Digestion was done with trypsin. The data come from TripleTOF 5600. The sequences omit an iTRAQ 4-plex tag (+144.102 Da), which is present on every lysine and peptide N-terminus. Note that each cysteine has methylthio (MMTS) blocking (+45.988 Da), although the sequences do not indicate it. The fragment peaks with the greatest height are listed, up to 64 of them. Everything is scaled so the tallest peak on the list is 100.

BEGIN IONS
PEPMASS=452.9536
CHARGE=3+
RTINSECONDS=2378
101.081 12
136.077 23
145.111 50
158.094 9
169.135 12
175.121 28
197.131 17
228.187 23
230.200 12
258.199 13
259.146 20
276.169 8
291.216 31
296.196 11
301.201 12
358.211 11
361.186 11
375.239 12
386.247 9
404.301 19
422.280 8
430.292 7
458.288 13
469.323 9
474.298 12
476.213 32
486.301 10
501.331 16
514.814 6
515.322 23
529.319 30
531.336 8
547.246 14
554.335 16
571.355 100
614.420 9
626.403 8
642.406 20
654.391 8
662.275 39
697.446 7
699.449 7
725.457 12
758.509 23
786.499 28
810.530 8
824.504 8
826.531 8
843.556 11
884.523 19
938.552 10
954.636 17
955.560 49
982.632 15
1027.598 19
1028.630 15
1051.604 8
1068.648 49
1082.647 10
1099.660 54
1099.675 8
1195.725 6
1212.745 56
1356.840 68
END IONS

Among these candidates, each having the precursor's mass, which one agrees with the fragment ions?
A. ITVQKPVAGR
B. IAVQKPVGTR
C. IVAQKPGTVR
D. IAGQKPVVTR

IAGQKPVVTR, option D.

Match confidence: almost certain, 99%
Annotated peaks: {"y1": 175.121, "y2": 276.169, "y3": 375.239, "y4": 474.298, "y5": 571.355, "y6": 843.556, "y6^2+": 422.280, "y7^2+": 486.301, "y8": 1028.630, "y8^2+": 514.814, "y9": 1099.675, "b3": 386.247, "b5": 786.499, "b7": 982.632, "y1-NH3": 158.094, "y3-NH3": 358.211, "y5-NH3": 554.335, "y6-NH3": 826.531, "y9-NH3": 1082.647, "a1": 230.200, "a5": 758.509, "a7": 954.636, "internal PVV": 296.196, "internal KPV": 469.323, "internal AGQK": 529.319}